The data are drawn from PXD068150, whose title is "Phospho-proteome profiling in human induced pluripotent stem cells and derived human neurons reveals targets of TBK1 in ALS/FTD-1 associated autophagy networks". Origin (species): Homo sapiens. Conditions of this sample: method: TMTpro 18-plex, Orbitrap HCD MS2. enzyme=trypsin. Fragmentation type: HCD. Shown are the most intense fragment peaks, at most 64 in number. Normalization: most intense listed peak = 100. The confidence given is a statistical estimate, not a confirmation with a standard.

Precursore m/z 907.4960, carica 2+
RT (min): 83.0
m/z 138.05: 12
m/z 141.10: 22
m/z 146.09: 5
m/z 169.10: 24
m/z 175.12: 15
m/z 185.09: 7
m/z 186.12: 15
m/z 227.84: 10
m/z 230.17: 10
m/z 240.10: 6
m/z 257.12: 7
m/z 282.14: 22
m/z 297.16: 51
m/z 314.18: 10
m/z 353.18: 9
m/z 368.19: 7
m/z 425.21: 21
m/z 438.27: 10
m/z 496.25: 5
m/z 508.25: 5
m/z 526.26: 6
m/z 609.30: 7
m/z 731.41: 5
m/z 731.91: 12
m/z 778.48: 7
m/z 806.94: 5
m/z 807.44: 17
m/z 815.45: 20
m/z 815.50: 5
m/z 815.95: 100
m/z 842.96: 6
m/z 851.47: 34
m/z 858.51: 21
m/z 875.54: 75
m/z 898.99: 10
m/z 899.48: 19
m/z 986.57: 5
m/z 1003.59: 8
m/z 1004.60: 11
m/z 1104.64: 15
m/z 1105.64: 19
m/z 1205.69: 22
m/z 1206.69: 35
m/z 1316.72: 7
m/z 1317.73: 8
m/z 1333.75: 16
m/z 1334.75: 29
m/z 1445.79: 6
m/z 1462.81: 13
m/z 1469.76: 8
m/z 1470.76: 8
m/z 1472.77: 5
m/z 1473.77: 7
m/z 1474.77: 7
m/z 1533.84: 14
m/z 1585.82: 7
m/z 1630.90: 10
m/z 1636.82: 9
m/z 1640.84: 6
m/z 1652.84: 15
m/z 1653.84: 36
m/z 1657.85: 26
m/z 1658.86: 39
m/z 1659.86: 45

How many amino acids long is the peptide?
15 residues long.

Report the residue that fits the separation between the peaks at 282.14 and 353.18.
A gap of 71.04 fits alanine (A), residue mass 71.04.

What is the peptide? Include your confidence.
  [+42.0106]-AAPAQQTTQPGGGK[+304.2071]R	99%

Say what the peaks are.
175.12	y1
185.09	b2
282.14	b3
297.16	internal PAQ
353.18	b4
368.19	internal APAQ
425.21	internal PAQQ
526.26	internal PAQQT
609.30	b6
731.41	y11++
778.48	y5
806.94	y13-NH3++
815.45	y13++
858.51	y6-NH3
875.54	y6
986.57	y7-NH3
1003.59	y7
1104.64	y8
1105.64	y8 isotope
1205.69	y9
1316.72	y10-NH3
1317.73	y10-NH3 isotope
1333.75	y10

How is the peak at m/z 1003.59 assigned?
You are looking at y7 at m/z 1003.59, which corresponds to the last 7 residues (QPGGGKR), charge 1+.

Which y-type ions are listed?
y1, y5, y6, y7, y8, y9, y10, y11 and y13.